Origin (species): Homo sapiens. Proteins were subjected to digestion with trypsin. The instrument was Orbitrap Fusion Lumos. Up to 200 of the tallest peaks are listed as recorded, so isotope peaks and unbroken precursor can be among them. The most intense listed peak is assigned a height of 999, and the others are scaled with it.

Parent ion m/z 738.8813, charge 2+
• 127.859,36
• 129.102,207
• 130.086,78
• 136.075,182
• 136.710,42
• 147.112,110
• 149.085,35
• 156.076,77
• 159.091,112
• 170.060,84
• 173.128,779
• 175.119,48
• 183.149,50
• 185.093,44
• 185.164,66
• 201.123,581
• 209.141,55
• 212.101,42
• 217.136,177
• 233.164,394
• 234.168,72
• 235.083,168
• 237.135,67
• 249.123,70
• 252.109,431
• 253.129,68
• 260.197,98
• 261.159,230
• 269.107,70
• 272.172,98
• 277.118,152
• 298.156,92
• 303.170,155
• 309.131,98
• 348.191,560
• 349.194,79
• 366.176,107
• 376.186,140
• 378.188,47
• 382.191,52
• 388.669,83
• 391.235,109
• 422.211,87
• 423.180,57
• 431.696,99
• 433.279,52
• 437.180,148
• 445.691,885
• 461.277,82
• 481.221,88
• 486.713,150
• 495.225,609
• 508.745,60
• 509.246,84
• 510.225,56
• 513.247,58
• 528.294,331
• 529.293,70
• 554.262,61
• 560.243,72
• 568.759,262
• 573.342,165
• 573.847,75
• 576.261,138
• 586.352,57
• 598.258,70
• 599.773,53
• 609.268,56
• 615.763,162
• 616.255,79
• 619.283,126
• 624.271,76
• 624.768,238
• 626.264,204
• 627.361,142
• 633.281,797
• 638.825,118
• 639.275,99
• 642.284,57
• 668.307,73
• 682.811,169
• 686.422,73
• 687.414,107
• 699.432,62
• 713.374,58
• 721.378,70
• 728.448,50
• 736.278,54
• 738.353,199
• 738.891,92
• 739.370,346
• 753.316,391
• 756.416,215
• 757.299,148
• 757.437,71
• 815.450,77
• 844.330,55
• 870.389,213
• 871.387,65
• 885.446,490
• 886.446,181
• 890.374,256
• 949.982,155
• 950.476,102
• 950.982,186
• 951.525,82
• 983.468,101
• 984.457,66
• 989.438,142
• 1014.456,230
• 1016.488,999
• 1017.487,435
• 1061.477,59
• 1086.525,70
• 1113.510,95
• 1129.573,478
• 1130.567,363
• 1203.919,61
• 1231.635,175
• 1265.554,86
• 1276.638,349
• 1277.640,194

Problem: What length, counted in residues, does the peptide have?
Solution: It contains 12 residues.

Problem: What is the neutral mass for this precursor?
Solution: 1475.748 Da, calculated as (m/z − 1.00728) × 2.

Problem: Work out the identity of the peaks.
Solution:
- 147.11: y1
- 260.20: y2
- 391.24: y3
- 528.29: y4
- 627.36: y5
- 885.45: y7
- 1016.49: y8
- 508.75: y8++
- 1129.57: y9
- 1276.64: y10
- 638.83: y10++
- 201.12: b2
- 348.19: b3
- 461.28: b4
- 1086.53: b9
- 129.10: y1-H2O
- 130.09: y1-NH3
- 173.13: a2
- 433.28: a4
- 366.18: int EVH
- 382.19: int HMI
- 349.19: b3 13C
- 886.45: y7 13C
- 1017.49: y8 13C
- 1130.57: y9 13C
- 1277.64: y10 13C

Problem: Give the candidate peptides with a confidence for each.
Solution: SLFLMEEVHMIK - firm